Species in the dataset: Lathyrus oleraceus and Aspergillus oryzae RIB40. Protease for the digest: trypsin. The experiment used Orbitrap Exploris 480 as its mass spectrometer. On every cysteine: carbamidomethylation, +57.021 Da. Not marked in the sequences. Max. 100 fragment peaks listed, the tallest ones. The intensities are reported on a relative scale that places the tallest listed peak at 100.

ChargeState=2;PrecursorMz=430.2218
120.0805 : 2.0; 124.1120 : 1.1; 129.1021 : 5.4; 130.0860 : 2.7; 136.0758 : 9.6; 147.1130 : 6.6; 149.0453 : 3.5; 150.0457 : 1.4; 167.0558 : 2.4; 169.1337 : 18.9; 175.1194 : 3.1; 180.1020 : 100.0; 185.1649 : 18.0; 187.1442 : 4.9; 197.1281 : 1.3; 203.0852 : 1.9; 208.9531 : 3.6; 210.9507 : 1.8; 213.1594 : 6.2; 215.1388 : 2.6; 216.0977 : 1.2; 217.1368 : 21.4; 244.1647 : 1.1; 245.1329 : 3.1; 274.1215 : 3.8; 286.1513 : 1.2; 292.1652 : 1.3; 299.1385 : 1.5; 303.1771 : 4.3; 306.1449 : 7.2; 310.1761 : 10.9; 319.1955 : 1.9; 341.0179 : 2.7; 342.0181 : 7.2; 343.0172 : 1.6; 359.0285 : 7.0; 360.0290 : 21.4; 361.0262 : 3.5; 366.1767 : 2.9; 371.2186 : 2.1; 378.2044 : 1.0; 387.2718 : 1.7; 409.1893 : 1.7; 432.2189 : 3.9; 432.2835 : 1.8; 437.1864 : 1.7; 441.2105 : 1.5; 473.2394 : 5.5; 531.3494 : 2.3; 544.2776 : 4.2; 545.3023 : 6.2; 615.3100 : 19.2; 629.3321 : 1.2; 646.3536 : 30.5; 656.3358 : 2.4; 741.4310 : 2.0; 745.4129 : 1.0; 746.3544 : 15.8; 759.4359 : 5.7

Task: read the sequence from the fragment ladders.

From precursor m/z 430.2218 and charge 2+, the neutral mass comes to 858.429 Da.

y ions read from the C-terminal end; the starting point is water plus a proton (19.018):
y1 147.1130: +128.0952 = K
y2 310.1761: +163.0631 = Y
y3 473.2394: +163.0633 = Y
y4 544.2776: +71.0382 = A
y5 615.3100: +71.0324 = A
y6 746.3544: +131.0444 = M
From the last y ion to the whole peptide (MH+): 113.08 = L/I

Result: IMAAYYK, 858.431 Da (calculated). The steps do not tell L from I, so the letters chosen there are not shown by the ladders.

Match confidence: 0.99
Peak labels: 129.1021 = y1-18; 130.0860 = y1-17; 136.0758 = immonium Y; 147.1130 = y1; 217.1368 = a2; 245.1329 = b2; 274.1215 = int. MAA; 292.1652 = y2-18; 306.1449 = int. AAY; 310.1761 = y2; 437.1864 = int. MAAY; 473.2394 = y3; 544.2776 = y4; 615.3100 = y5; 746.3544 = y6